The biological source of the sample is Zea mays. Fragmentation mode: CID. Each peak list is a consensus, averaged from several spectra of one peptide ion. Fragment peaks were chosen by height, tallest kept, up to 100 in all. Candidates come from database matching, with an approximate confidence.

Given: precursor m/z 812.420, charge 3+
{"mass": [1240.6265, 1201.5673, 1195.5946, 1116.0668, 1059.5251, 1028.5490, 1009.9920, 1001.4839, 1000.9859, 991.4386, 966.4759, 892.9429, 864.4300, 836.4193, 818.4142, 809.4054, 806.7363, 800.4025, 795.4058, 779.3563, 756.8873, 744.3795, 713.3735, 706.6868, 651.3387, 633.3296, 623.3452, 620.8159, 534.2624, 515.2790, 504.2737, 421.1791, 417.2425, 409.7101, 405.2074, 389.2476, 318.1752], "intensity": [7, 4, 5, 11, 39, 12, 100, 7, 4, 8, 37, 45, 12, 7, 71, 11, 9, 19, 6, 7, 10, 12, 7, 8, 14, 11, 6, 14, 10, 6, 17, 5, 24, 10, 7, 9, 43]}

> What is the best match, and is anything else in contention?
#1 GFLVSFGQSSGKPDPIPTSDLASK | very high

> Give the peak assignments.
b(3) 318.18; a(4) 389.25; y(8)(2+) 409.71; b(4) 417.24; b(5) 504.27; y(5)-18 515.28; y(12)(2+) 620.82; a(6) 623.35; b(6)-18 633.33; b(6) 651.34; y(21)(3+) 706.69; y(14)(2+) 713.37; y(22)(3+) 744.38; y(15)(2+) 756.89; y(16)(2+) 800.40; precursor-17(3+) 806.74; b(16)(2+) 809.41; y(8) 818.41; b(8) 836.42; y(17)(2+) 864.43; y(18)(2+) 892.94; y(19)(2+) 966.48; y(20)-17(2+) 1001.48; y(20)(2+) 1009.99; y(10) 1028.55; y(21)(2+) 1059.53; y(22)(2+) 1116.07; b(12) 1195.59; y(12) 1240.63